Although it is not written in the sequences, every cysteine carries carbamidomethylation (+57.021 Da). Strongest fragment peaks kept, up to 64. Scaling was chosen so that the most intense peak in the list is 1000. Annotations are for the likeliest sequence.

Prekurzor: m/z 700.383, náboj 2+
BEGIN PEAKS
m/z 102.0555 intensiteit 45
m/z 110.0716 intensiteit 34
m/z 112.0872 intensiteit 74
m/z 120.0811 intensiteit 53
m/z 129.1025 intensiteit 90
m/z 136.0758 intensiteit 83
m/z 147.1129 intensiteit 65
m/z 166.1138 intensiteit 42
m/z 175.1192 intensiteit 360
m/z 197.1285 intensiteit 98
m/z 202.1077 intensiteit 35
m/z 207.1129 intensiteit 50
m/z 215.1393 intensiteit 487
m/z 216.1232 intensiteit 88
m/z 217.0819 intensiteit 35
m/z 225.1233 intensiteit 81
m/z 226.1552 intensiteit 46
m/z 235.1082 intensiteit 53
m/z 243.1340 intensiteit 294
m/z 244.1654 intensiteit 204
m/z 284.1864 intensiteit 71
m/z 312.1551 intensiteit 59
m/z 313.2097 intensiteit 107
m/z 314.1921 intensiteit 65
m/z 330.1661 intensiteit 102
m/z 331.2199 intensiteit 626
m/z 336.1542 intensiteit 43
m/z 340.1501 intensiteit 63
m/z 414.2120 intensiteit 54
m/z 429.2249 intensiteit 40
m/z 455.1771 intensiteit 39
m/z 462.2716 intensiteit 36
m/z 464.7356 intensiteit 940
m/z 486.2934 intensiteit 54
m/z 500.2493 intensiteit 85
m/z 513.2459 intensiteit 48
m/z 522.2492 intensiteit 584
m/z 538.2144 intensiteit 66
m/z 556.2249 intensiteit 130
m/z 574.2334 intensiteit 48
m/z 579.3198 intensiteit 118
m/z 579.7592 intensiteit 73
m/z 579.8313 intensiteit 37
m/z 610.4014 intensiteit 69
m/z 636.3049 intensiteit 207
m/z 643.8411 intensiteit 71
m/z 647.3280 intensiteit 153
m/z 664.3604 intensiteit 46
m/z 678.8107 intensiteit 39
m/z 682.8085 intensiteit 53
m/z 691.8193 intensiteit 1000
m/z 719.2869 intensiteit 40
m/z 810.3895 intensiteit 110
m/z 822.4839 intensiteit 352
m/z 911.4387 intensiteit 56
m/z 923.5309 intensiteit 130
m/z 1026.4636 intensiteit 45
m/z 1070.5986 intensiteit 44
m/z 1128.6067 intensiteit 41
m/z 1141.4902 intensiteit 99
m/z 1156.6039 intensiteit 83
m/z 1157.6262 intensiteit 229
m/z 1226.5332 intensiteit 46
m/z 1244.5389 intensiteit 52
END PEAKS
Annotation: imm(E) (102.0555); imm(R-NH3) (112.0872); imm(F) (120.0811); y1-H2O (129.1025); y1 (147.1129); a2 (215.1393); b2-H2O (225.1233); y2-H2O (226.1552); b2 (243.1340); y2 (244.1654); b3-H2O (312.1551); b3 (330.1661); internal SFT (336.1542); y8^2+ (462.2716); y10^2+ (579.3198); y5 (610.4014); y11^2+ (643.8411); y7 (822.4839); y8 (923.5309); y9 (1070.5986); a10 (1128.6067); b10 (1156.6039); y10 (1157.6262)
Call: LESFTPDRPLPK (99%)
Modified residues: none | Theoretical neutral mass: 1398.7507 Da | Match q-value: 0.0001

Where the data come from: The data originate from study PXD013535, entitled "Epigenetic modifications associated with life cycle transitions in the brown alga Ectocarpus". Organism of origin: Ectocarpus siliculosus. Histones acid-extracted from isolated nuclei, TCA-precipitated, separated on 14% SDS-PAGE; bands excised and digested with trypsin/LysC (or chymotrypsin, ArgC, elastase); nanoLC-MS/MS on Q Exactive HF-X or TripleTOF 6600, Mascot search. The protease here was trypsin. MS instrument: Q Exactive HF-X | fragmentation: HCD.